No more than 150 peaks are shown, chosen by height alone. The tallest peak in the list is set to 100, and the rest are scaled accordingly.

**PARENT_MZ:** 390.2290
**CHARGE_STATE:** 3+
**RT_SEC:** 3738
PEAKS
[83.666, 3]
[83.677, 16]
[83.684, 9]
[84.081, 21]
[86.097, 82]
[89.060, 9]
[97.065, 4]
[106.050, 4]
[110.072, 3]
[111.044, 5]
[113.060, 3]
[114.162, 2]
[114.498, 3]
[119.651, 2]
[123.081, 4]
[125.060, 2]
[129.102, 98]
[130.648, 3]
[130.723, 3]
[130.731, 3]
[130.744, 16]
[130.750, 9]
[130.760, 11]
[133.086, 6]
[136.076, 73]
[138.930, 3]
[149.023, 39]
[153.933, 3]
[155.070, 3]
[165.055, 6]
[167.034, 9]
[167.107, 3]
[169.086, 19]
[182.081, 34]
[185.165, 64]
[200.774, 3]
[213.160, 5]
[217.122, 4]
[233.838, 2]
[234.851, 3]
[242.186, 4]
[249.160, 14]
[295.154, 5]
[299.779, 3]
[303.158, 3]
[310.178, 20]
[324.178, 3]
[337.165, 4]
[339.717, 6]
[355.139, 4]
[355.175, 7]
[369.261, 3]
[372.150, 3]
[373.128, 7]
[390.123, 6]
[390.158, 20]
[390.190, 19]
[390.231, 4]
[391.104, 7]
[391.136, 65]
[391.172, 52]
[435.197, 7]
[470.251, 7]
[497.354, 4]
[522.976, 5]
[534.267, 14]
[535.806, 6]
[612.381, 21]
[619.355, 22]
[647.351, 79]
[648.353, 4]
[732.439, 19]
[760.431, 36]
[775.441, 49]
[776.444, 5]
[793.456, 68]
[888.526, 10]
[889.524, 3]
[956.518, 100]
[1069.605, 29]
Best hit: VLYDRVLKY - 0.99
Elemental formula: C56H89N13O14
Calculated monoisotopic mass: 1167.6652 Da
Error: -0.0 ppm
Backbone bonds with an ion: 7 of 8
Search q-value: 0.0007
Protein: Signal recognition particle subunit SRP68 (SRP68, Q9UHB9)
Residues the ladder does not order: V6-L7
Fragment annotation:
956.518  y7
86.097  L/I immonium
647.351  b5
136.076  Y immonium
793.456  y6
185.165  a2
775.441  y6-H2O
182.081  y1
1069.605  y8
619.355  a5
84.081  K-NH3 immonium
310.178  y2
534.267  internal YDRV
435.197  internal YDR
470.251  y7-NH3++
339.717  y5++
776.444  y6-H2O 13C
213.160  b2
390.231  precursor+++
497.354  internal RVLK
242.186  internal LK
648.353  b5 13C
369.261  internal RVL
324.178  b5++

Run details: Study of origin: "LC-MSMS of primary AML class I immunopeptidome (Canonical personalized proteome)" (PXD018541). Sampled organism(s): Homo sapiens. Measurement was carried out with no protease digestion. Instrument | Q Exactive HF.